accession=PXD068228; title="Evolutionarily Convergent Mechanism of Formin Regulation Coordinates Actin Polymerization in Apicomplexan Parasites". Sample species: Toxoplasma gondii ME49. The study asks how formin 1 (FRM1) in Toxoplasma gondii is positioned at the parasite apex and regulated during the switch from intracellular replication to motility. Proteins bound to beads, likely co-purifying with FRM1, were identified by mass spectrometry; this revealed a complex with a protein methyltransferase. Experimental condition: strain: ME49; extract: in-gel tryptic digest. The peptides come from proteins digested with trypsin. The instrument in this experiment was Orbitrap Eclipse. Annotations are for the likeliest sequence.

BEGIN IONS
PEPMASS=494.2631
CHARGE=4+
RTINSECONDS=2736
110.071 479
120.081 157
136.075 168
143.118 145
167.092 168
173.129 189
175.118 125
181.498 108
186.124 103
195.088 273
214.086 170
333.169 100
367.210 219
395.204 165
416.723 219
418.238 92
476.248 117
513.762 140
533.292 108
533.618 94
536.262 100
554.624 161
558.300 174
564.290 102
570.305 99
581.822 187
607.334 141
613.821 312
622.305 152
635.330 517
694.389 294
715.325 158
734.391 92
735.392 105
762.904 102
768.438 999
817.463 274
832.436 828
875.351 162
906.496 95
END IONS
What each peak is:
- H immonium, 110.07
- HG-CO internal, 167.09
- y1, 175.12
- a2, 186.12
- HG internal, 195.09
- SLGH internal, 395.20
- y8(2+), 416.72
- y4, 418.24
- y9-H2O(2+), 476.25
- y10(2+), 513.76
- y17(3+), 554.62
- y6-CH4SO, 558.30
- b6, 564.29
- y11(2+), 570.31
- y12-CH4SO(2+), 581.82
- a7, 607.33
- y12(2+), 613.82
- y6, 622.31
- b7, 635.33
- y15(2+), 734.39
- y7, 735.39
- y16(2+), 762.90
- y8-CH4SO, 768.44
- y8, 832.44
Putative peptide: VNVHGGAISLGHPLGM[Oxidation]SGVR [very strong, 99%]
Mass error: -1.6 ppm; Intensity explained: 70%; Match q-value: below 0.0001; Source protein: Acetyl-CoA acetyltransferase (TGME49_301120, A0A125YTZ3); Precursor neutral mass: 1973.023 Da; Order not fixed by the main ion series: V1-V3, G11-H12, G15-M16, S17-V19